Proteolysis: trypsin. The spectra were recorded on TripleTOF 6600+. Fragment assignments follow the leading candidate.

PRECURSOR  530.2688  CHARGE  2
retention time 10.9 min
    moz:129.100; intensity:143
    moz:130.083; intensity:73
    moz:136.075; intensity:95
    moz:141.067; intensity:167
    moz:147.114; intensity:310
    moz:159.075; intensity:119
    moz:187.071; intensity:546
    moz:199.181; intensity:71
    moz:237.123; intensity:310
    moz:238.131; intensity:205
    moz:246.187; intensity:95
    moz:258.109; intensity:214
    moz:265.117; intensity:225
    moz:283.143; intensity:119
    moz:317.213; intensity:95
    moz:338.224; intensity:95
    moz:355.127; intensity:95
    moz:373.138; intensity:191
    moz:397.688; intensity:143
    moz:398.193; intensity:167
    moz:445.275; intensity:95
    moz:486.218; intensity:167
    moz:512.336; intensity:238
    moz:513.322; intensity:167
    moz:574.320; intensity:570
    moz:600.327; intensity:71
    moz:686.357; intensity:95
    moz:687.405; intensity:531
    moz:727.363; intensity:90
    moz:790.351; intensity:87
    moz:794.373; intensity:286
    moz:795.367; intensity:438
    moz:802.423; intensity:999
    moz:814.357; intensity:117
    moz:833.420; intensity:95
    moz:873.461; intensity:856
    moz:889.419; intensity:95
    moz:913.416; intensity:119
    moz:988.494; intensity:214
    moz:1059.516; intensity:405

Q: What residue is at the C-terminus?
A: That is lysine (K).

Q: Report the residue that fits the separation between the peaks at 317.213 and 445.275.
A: A difference of 128.062 is observed; it matches glutamine (Q), residue mass 128.059.

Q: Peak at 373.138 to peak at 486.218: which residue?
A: A difference of 113.080 is observed; it matches leucine or isoleucine (L/I), residue mass 113.084.

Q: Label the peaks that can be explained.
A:
mz,ion
147.114,y1+
317.213,y3+
445.275,y4+
574.320,y5+
687.405,y6+
802.423,y7+
873.461,y8+
988.494,y9+
187.071,b2+
258.109,b3+
373.138,b4+
486.218,b5+
814.357,b8+
913.416,b9+
355.127,b4-H2O+
159.075,a2+

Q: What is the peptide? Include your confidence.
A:
1) ADADLEQAVK | 0.99

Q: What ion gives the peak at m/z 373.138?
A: m/z 373.138 represents b4+, namely the first 4 residues (ADAD), charge 1+.

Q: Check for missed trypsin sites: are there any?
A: The peptide contains none.

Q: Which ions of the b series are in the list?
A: b2, b3, b4, b5, b8 and b9.

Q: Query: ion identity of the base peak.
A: The peak at m/z 802.423 is y7+: the last 7 residues (DLEQAVK), charge 1+.